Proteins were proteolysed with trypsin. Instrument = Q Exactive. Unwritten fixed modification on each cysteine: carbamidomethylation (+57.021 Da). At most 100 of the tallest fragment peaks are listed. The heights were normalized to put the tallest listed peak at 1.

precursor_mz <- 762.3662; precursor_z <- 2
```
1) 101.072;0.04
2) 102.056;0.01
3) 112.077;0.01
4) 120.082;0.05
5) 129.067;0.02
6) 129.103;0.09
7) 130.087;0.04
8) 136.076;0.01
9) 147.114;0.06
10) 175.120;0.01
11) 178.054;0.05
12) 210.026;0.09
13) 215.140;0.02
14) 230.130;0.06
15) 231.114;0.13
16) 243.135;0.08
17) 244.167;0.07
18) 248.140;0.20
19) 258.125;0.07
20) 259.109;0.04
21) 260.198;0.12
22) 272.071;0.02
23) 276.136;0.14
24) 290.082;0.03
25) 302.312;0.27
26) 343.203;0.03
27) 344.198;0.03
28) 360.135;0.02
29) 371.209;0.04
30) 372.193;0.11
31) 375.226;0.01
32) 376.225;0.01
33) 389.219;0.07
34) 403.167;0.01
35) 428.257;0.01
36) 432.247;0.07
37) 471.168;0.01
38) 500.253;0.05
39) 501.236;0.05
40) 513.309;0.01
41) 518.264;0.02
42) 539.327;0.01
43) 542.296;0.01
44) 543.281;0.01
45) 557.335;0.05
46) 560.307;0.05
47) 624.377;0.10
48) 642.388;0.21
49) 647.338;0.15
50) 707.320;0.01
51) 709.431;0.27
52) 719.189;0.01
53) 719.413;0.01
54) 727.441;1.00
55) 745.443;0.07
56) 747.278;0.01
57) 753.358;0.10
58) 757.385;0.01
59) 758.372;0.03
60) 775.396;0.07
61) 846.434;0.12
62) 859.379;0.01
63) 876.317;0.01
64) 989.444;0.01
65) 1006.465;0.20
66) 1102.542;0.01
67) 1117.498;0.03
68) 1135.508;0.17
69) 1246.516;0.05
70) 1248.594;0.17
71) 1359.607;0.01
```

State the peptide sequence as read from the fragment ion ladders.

Precursor: m/z 762.3662; charge: 2+; neutral mass: 1522.718 Da.

With water plus a proton (19.018) as the starting point, the y ladder from the C-terminus reads:
y1 147.114: +128.096 = K
y2 260.198: +113.084 = L/I
y3 375.226: +115.028 = D
y4 432.247: +57.021 = G
y5 560.307: +128.060 = Q
y6 647.338: +87.031 = S
y7 775.396: +128.058 = Q
y8 846.434: +71.038 = A
y9 1006.465: +160.031 = C(+57.02)
y10 1135.508: +129.043 = E
y11 1248.594: +113.086 = L/I
Whole peptide (MH+) minus the last y ion: 275.13 = possibly F + Q, or K + M(+15.99) (order not shown)

b series, N-terminal residue first, counted from a proton (1.007):
b2 276.136: +275.129 = possibly F + Q, or K + M(+15.99) (order not shown)
b3 389.219: +113.083 = L/I
b4 518.264: +129.045 = E

The steps fix <275.129>LECAQSQGDLK, where a mass stands for residues that they leave open. Mass does not tell L from I, so L stands for either.

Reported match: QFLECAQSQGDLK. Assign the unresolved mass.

275.129 Da is QF, whose residues add up to 275.127.
Calculated mass 1522.709 Da; observed 1522.718 Da.

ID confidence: 0.99
Annotation: 1006.465 = y9; 248.140 = a2; 1248.594 = y11; 1135.508 = y10; 647.338 = y6; 276.136 = b2; 846.434 = y8; 260.198 = y2; 372.193 = b3-NH3; 753.358 = p-H2O++; 129.103 = y1-H2O; 243.135 = internal-LE; 775.396 = y7; 389.219 = b3; 258.125 = b2-H2O; 432.247 = y4; 147.114 = y1; 1246.516 = b11-H2O; 560.307 = y5; 120.082 = Imm-F; 501.236 = b4-NH3; 500.253 = b4-H2O; 371.209 = b3-H2O; 259.109 = b2-NH3; 130.087 = y1-NH3; 101.072 = a1; 758.372 = y7-NH3; 1117.498 = y10-H2O; 290.082 = internal-EC; 215.140 = internal-LE-CO; 518.264 = b4; 360.135 = internal-CAQ; 272.071 = internal-EC-H2O; 989.444 = y9-NH3; 543.281 = y5-NH3; 102.056 = Imm-E; 375.226 = y3; 1359.607 = b12-H2O; 542.296 = y5-H2O; 403.167 = internal-LEC; 757.385 = y7-H2O; 859.379 = b7-H2O